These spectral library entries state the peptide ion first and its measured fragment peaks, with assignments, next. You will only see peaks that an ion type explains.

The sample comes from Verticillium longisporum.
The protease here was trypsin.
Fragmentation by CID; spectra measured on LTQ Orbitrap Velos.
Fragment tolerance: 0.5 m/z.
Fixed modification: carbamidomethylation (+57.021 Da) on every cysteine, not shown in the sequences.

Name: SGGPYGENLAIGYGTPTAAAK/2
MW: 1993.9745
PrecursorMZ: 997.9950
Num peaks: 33
558.39 20 y6
659.49 8 y7
716.48 35 y8
717.60 7 y8 isotope
857.54 7 b9-H2O
858.33 9 b9-NH3
875.40 10 b9
876.44 6 b9 isotope
879.57 19 y9
897.69 12 y18 2+
918.47 8 y10-H2O or a10
925.96 8 y19 2+
928.38 10 b10-H2O
929.34 17 b10-NH3
936.54 100 y10
937.54 28 y10 isotope
946.47 14 b10
1041.46 19 b11-H2O
1042.52 26 b11-NH3
1049.59 31 y11
1050.59 10 y11 isotope
1059.48 38 b11
1060.52 15 b11 isotope
1120.56 32 y12
1121.74 10 y12 isotope
1233.60 7 y13
1261.52 6 b13-H2O
1262.49 9 b13-NH3
1279.48 16 b13
1280.61 9 b13 isotope
1419.59 7 b15-H2O
1437.53 18 b15
1438.71 7 b15 isotope
Conf.: 0.99